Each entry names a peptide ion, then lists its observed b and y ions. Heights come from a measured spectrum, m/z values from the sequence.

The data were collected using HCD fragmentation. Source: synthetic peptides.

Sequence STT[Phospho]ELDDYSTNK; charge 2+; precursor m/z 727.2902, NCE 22
147.113=6 "y1"
189.087=29 "b2"
261.156=13 "y2"
362.203=12 "y3"
370.101=14 "b3"
449.235=39 "y4"
499.144=33 "b4"
612.228=15 "b5"
612.299=14 "y5"
633.250=5 "y10++"
683.774=7 "y11++"
842.353=100 "y7"
955.437=79 "y8"
1005.345=8 "b8"
1084.479=25 "y9"
1092.377=2 "b9"
1265.493=19 "y10"

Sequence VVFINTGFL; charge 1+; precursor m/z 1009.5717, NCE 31
199.144=54 "b2"
279.170=9 "y2"
336.192=5 "y3"
346.213=100 "b3"
437.239=7 "y4"
459.297=11 "b4"
551.282=7 "y5"
573.340=5 "b5"
664.366=3 "y6"
674.387=3 "b6"
731.409=3 "b7"
878.477=2 "b8"

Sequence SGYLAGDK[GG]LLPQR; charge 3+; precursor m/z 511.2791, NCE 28
145.061=4 "b2"
175.119=7 "y1"
200.619=9 "y3++"
257.161=1 "y4++"
303.178=2 "y2"
308.124=21 "b3"
400.230=100 "y3"
421.208=5 "b4"
434.772=3 "y6++"
492.245=5 "b5"
510.261=2 "b9++"
513.314=23 "y4"
520.796=8 "y8++"
556.315=16 "y9++"
612.857=13 "y10++"
626.398=12 "y5"
664.294=2 "b7"
694.388=6 "y11++"
722.899=3 "y12++"
906.432=4 "b8"
1019.516=10 "b9"
1040.585=3 "y8"
1111.622=2 "y9"
1132.600=1 "b10"

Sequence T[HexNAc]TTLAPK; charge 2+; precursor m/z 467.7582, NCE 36
147.113=16 "y1"
244.166=100 "y2"
315.203=30 "y3"
428.287=8 "y4"
529.334=10 "y5"
630.382=2 "y6"

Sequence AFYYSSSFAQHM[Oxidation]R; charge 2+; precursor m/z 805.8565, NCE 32
175.119=14 "y1"
219.113=91 "b2"
322.154=20 "y2"
382.176=84 "b3"
459.213=26 "y3"
490.224=20 "y8++"
533.740=19 "y9++"
587.272=19 "y4"
615.272=33 "y10++"
658.309=39 "y5"
696.804=34 "y11++"
892.409=39 "y7"
979.441=51 "y8"
1066.474=100 "y9"
1229.537=43 "y10"
1392.600=9 "y11"